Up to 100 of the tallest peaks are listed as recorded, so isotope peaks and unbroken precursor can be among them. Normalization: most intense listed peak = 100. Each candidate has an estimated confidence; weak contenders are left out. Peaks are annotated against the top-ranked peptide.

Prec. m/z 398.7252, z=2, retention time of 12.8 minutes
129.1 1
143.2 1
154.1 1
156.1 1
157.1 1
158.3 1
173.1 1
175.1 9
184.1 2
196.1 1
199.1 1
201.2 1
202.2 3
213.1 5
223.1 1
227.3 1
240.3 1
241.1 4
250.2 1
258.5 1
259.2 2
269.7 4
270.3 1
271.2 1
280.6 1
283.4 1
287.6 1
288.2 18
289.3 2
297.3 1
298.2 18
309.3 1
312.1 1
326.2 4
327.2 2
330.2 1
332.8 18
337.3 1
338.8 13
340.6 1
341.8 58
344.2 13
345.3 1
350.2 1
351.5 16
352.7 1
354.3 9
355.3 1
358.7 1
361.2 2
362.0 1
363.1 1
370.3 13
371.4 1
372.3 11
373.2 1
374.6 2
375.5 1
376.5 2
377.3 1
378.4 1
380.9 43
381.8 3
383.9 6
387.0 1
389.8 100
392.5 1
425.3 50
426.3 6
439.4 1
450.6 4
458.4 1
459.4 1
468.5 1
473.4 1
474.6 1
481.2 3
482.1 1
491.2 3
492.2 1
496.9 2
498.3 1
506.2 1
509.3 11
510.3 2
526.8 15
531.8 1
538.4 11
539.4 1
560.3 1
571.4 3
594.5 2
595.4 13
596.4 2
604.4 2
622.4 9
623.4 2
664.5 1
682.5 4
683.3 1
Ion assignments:
y1 175.1
b3-H2O 184.1
b3 202.2
b4-H2O 241.1
y4++ 269.7
y2 288.2
y5++ 298.2
y6-H2O++ 332.8
y6++ 341.8
a5 344.2
b5-H2O 354.3
b5-H2O M+1 355.3
y7++ 370.3
b5 372.3
b5 M+1 373.2
p-H2O++ 389.8
y3 425.3
y3 M+1 426.3
a6 481.2
b6-H2O 491.2
b6-H2O M+1 492.2
b6 509.3
b6 M+1 510.3
y4 538.4
y4 M+1 539.4
y5 595.4
y5 M+1 596.4
b7 622.4
b7 M+1 623.4
y6 682.5
y6 M+1 683.3
Interpretation: GGSGLHLR
Confidence: high
Modifications: none
Elemental formula: C33H57N13O10
Precursor error: +0.9 ppm
Intensity explained: 70%
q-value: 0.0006
Taxon: Staphylococcus aureus
Order taken from the database: none

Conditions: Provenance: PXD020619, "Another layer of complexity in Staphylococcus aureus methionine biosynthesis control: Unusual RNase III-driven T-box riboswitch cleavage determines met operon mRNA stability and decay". Species of origin: Staphylococcus aureus subsp. aureus str. Newman. Recorded for this sample: strain: Newman; material: cells; medium: chemically defined medium without methionine; treatment: methionine addition after methionine deprivation; dose: 10 mM methionine; time: 240 min after methionine addition; method: Orbitrap Elite, label-free. The protein sample was treated with trypsin for digestion. The experiment used CID for fragmentation. MS2 resolution: low (0.5 m/z tolerance).